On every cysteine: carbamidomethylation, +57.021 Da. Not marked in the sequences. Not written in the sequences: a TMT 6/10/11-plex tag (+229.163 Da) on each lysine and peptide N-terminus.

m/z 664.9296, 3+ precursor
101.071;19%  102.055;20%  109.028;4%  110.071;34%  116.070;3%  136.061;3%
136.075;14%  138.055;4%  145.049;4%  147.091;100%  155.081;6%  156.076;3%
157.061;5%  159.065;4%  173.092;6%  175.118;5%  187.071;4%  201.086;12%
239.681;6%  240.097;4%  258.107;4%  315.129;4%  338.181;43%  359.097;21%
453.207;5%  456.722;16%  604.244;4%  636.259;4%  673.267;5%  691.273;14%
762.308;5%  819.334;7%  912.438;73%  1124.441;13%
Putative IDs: no confident match

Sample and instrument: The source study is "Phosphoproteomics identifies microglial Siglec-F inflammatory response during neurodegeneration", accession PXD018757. The sample comes from Mus musculus. Proteins were digested with trypsin. Frag. method: HCD.